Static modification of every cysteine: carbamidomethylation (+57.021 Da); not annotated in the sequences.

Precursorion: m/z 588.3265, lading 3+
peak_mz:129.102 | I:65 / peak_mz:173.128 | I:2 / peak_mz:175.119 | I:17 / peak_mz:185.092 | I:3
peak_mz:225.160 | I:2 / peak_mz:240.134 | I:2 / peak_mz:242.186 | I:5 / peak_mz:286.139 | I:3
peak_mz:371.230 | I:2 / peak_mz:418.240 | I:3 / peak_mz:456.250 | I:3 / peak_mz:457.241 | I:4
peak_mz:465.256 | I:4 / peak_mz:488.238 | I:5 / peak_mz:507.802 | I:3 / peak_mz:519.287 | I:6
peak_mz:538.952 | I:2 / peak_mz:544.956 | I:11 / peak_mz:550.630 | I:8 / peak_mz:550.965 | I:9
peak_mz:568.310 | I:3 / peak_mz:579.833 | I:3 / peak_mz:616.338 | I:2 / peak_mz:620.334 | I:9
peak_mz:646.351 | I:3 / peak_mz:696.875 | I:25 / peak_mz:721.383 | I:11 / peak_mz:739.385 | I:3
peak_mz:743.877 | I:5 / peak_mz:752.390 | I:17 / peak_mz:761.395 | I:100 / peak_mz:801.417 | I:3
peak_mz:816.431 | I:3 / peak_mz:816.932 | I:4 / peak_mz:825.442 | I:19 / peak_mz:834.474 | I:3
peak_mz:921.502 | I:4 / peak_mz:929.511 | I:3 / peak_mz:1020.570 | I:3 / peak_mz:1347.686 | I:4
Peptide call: LKETDRVSITTTKDR
ID confidence: 99%
Intensity explained: 69%
Cleavages seen: 12 of 14
Measured neutral mass: 1761.958 Da
Peaks accounted for: 761.395 = y13(2+) | 696.875 = y12(2+) | 825.442 = y14(2+) | 752.390 = y13-H2O(2+) | 175.119 = y1 | 721.383 = y6 | 550.965 = y14(3+) iso1 | 620.334 = y5 | 550.630 = y14(3+) | 519.287 = y4 | 242.186 = b2 | 921.502 = y8 | 465.256 = b8(2+) | 816.932 = y14-NH3(2+) | 834.474 = y7 | 646.351 = y11(2+) | 929.511 = b8 | 1020.570 = y9 | 418.240 = y3 | 456.250 = b8-H2O(2+) | 579.833 = y10-H2O(2+) | 816.431 = y14-H2O(2+) | 225.160 = b2-NH3 | 371.230 = b3

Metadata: In terms of species, the sample is from Homo sapiens. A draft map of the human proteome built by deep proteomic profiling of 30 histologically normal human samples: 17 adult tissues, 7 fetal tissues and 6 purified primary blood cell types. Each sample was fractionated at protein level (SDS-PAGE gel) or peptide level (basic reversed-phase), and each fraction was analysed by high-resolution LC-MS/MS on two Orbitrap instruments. Protease: trypsin. Fragment ions were generated by HCD.